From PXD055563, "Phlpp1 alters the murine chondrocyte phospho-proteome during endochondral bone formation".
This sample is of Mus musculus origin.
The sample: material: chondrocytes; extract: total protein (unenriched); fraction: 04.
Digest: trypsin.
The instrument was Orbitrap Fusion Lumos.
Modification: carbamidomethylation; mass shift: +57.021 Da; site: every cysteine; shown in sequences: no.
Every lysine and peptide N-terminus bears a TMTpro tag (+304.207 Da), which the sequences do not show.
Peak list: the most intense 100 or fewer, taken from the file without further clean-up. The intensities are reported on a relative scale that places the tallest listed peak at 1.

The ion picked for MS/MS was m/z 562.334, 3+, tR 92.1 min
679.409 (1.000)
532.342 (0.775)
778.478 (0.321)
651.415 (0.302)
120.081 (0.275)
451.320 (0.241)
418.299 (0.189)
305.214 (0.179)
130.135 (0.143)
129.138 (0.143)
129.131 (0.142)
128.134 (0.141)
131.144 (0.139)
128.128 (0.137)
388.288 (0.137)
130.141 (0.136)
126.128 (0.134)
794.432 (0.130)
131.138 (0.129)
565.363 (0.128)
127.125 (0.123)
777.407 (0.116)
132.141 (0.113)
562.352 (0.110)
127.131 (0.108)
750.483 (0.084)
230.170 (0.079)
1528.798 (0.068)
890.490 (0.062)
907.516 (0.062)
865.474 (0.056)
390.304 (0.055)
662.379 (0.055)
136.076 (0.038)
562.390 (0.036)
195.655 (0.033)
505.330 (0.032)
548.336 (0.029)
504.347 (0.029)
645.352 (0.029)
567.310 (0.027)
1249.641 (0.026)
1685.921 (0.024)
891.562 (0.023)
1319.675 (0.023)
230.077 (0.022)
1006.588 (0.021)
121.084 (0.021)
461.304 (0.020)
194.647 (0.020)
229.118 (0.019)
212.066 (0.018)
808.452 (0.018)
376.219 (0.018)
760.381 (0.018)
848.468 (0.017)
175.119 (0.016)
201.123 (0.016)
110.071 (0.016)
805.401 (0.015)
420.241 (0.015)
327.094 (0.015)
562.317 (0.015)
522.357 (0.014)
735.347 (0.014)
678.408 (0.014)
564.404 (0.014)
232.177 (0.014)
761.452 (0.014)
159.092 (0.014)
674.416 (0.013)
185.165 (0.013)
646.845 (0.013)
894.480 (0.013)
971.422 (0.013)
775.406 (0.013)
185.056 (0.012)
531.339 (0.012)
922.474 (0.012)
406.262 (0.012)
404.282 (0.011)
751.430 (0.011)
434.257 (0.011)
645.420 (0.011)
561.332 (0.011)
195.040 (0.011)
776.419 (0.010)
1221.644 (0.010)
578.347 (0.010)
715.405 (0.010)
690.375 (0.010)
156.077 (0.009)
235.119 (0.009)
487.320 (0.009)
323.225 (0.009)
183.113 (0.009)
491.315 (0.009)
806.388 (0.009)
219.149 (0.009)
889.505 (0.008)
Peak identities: 451.320 [y1 +K], 565.363 [y2 +N], 794.432 [y4 +DN], 907.516 [y5 +I], 418.299 [b1 +I], 532.342 [b2 +N], 679.409 [b3 +F], 778.478 [b4 +V], 891.562 [b5 +I], 1006.588 [b6 +D], 548.336 [y2-NH3], 776.419 [y4-H2O], 777.407 [y4-NH3], 889.505 [y5-H2O], 890.490 [y5-NH3], 662.379 [b3-NH3], 761.452 [b4-NH3], 390.304 [a1], 504.347 [a2], 651.415 [a3], 750.483 [a4], 201.123 [internal ID-CO], 229.118 [internal ID], 230.077 [internal DN], 120.081 [imm(F)], 305.214 [whole tag], 126.128 [reporter ion], 127.125 [reporter ion], 127.131 [reporter ion], 128.128 [reporter ion], 128.134 [reporter ion], 129.131 [reporter ion], 129.138 [reporter ion], 130.135 [reporter ion], 130.141 [reporter ion], 131.138 [reporter ion], 131.144 [reporter ion], 132.141 [reporter ion], 121.084 [imm(F) isotope]
Peptide candidates:
1. INFVIDNNK | almost certain, 99%
Modifications: only the fixed ones
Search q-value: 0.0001
Source protein: Cold shock domain-containing protein E1 (Csde1, Q91W50)
Order taken from the database: none